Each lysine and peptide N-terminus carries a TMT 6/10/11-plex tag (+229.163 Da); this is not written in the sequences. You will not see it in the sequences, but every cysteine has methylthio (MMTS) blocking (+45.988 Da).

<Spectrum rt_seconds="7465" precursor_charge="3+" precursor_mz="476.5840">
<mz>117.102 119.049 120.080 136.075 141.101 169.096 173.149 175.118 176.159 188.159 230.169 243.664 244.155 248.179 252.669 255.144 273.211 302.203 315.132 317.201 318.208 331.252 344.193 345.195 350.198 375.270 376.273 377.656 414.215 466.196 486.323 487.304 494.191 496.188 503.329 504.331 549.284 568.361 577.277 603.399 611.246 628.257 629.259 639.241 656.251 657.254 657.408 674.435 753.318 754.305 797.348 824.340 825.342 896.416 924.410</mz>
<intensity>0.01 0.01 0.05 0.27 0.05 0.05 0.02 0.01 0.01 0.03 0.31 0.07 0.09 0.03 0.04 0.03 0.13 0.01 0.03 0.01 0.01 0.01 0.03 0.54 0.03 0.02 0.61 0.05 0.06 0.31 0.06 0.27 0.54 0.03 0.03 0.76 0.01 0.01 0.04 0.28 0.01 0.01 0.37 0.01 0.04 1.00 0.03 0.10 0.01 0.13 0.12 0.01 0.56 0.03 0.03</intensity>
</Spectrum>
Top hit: DCYPAVQK
Conf.: secure, 99%
Mods: only the fixed ones | Elemental formula: C57[13C]8H104N12[15N]2O17S2 | Precursor error: -3.7 ppm | Backbone bonds with an ion: 7 of 7 | Precursor neutral mass: 1426.730 Da | Order not shown by the fragments: none
Identified fragments:
657.254	b3
504.331	y2
376.273	y1
825.342	b5
494.191	b2
345.195	b1
629.259	a3
230.169	cleaved tag
466.196	a2
603.399	y3
136.075	Y immonium
487.304	y2-NH3
754.305	b4
797.348	a5
674.435	y4
244.155	y2-NH3(2+)
486.323	y2-H2O
141.101	int PA-CO
169.096	int PA
252.669	y2(2+)
924.410	b6
896.416	a6
657.408	y4-NH3
639.241	b3-H2O
302.203	y3(2+)
317.201	a1

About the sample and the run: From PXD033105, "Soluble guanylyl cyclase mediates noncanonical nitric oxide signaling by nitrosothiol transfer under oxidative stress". Species listed for the study: Mus musculus and Rattus norvegicus. Enzymatic digestion was performed using trypsin. Measurements were performed with Q Exactive HF as the instrument.